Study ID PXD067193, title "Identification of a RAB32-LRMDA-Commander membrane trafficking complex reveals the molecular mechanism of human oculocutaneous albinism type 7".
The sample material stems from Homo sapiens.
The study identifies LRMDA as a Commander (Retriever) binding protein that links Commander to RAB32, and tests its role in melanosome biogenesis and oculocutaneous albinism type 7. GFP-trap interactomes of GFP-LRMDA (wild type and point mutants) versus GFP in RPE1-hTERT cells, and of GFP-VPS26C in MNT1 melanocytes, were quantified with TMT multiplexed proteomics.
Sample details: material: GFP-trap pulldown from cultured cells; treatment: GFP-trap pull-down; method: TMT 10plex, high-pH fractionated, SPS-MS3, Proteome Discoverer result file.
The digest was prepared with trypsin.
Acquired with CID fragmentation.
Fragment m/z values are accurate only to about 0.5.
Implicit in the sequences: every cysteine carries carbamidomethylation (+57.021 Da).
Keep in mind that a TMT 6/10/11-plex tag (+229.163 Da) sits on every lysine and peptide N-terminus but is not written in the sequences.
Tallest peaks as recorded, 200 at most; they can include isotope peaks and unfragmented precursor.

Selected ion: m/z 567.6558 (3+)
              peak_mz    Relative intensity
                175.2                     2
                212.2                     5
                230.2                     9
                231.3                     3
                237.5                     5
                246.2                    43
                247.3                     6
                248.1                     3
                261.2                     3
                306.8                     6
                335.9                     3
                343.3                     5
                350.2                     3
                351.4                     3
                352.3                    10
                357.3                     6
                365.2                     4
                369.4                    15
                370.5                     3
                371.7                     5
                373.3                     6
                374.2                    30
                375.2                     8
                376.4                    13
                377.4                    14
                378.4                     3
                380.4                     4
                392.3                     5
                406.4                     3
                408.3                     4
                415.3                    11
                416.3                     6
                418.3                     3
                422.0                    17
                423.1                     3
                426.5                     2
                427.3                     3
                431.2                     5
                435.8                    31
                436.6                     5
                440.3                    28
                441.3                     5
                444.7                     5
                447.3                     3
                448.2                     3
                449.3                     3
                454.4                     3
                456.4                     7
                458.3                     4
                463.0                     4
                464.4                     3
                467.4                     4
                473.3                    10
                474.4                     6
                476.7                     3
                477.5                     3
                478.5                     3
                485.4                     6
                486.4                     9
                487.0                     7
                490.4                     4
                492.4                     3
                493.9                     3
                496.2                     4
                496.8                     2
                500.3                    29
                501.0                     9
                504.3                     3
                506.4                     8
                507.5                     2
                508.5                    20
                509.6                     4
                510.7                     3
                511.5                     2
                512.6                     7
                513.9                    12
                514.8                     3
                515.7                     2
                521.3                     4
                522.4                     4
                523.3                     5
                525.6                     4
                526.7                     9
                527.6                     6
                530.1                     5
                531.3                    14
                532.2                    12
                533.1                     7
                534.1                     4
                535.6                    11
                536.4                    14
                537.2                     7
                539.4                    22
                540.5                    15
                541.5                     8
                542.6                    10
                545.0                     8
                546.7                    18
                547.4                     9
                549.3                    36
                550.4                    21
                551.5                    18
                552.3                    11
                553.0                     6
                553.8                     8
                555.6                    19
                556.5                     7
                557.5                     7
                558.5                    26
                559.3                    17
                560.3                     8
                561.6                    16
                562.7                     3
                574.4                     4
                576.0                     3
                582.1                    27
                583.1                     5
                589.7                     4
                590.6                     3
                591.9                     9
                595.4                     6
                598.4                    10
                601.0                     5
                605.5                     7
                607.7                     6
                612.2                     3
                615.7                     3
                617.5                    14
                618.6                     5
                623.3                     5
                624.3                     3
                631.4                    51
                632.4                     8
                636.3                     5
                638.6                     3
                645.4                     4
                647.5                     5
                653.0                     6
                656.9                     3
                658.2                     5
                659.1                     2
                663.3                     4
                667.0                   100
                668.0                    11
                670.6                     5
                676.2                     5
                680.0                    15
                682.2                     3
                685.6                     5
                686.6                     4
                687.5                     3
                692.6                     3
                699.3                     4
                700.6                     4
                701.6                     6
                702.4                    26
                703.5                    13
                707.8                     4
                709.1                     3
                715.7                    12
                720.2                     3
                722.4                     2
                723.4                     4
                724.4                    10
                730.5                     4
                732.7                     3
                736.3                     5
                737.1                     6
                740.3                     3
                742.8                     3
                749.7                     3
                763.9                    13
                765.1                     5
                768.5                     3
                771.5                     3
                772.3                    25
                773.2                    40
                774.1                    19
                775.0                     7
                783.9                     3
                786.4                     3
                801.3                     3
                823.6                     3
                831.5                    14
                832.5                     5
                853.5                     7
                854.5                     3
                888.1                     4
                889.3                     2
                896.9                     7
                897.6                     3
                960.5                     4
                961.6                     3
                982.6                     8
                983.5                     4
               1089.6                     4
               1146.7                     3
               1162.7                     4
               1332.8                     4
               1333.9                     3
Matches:
1. LLREEEYVAPPR, high, 99%
Modified residues: only the fixed ones | Theoretical neutral mass: 1699.9460 Da | Mass error: -0.3 ppm | Share of listed intensity explained: 27% | Backbone bonds with an ion: 11 of 11 | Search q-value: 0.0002 | Protein match: E3 ubiquitin ligase TRAF3IP2 (TRAF3IP2, O43734) | Organism: Homo sapiens | Precursor neutral mass: 1699.946 Da
Identified fragments:
m/z 175.2: y1
m/z 369.4: y3
m/z 370.5: y3+i
m/z 435.8: b5^2
m/z 440.3: y4
m/z 441.3: y4+i
m/z 456.4: b2
m/z 500.3: b6^2
m/z 539.4: y5
m/z 582.1: b7^2
m/z 631.4: b8^2
m/z 667.0: b9^2
m/z 680.0: y11^2
m/z 702.4: y6
m/z 703.5: y6+i
m/z 715.7: b10^2
m/z 724.4: b4-NH3
m/z 763.9: b11^2
m/z 831.5: y7
m/z 832.5: y7+i
m/z 960.5: y8
m/z 961.6: y8+i
m/z 1089.6: y9
m/z 1162.7: b7
m/z 1332.8: b9
m/z 1333.9: b9+i